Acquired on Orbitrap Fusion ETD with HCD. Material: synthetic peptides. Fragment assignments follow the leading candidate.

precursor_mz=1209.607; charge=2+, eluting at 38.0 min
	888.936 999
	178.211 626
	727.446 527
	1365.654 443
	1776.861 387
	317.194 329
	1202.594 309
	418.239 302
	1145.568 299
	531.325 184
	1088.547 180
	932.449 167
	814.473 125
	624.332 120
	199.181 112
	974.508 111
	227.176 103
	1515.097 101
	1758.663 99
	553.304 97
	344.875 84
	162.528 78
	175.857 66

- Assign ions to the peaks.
  888.936 y(17)++; 727.446 y(7)+; 1365.654 y(12)+; 1776.861 y(17)+; 317.194 y(3)+; 1202.594 y(11)+; 418.239 y(4)+; 531.325 y(5)+; 1088.547 y(10)+; 932.449 y(18)++; 814.473 y(8)+; 624.332 b(7)-H2O+; 199.181 a(2)+; 974.508 y(9)+; 227.176 b(2)+

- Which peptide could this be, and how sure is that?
  LLEAGASPGGSIYNNC[Carbamidomethyl]SPVLTAAR - 99%

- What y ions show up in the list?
  y3, y4, y5, y7, y8, y9, y10, y11, y12, y17 and y18.